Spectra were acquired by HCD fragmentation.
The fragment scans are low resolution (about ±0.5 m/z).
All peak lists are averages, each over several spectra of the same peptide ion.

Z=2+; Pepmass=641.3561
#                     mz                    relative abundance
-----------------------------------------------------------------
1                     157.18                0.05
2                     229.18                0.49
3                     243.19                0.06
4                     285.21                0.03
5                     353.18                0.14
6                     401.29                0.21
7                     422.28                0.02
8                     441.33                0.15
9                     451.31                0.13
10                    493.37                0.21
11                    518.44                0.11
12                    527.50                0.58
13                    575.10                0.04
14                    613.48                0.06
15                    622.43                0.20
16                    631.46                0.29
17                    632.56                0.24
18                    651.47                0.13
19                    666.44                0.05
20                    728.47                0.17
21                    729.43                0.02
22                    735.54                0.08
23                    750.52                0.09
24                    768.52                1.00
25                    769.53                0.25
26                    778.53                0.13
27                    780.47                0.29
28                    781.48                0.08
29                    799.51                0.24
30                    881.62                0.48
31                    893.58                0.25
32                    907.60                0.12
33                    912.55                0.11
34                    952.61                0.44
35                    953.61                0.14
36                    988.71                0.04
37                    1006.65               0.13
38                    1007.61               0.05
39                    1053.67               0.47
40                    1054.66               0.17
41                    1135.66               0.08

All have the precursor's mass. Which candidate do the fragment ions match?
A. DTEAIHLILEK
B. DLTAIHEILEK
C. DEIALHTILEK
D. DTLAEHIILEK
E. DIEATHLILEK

Option B. Compare the matched b and y ions: 4 for A, 14 for B, 4 for C, 8 for D and 7 for E.

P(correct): 99%
Explained peaks:
229.18: b2
401.29: b4
441.33: y7^2+
518.44: y9-H2O^2+
527.50: y9^2+
575.10: y10-H2O^2+
613.48: y5-H2O
631.46: y5
651.47: b6
750.52: y6-H2O
768.52: y6
769.53: y6 13C
780.47: b7
781.48: b7 13C
881.62: y7
893.58: b8
952.61: y8
953.61: y8 13C
988.71: b9-H2O
1006.65: b9
1007.61: b9 13C
1053.67: y9
1054.66: y9 13C
1135.66: b10